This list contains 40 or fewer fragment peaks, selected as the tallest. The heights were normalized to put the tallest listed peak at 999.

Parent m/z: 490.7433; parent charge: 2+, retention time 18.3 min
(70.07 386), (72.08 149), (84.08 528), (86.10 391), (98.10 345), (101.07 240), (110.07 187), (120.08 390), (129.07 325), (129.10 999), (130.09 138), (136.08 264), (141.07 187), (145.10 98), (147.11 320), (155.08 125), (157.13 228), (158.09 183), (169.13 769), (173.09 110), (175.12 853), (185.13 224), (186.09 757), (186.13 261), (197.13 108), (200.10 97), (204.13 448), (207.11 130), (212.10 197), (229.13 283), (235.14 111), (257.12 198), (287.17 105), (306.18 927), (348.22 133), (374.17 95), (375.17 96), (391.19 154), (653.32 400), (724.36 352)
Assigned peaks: y1 +R = 175.12, y3 +TD = 391.19, y5 +YV = 653.32, y6 +A = 724.36, b2 +AG = 129.07, b3 +G = 186.09, b4 +A = 257.12, y3-NH3 = 374.17, a2 = 101.07, a3 = 158.09, a4 = 229.13, internal GAA = 200.10, imm. V = 72.08, imm. Y = 136.08
Leading candidate: AGGAAYVTDR 99%
PTMs: none
Elemental formula: C41H65N13O15
Mass error: -0.3 ppm
Share of listed intensity explained: 35%
Bonds covered: 6 of 9
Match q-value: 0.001
Measured neutral mass: 979.472 Da
Order not shown by the fragments: A1-G2, Y6-V7, T8-D9

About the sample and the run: Species of origin: Hyphomicrobium sp. MC8b. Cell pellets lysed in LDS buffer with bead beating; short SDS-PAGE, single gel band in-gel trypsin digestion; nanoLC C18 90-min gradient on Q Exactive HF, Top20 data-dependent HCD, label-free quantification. The sample: strain: MC8b; material: cells; medium: mineral minimal medium; time: exponential phase; genome: PRJEB40967. The protease used was trypsin. Measured on Q Exactive HF.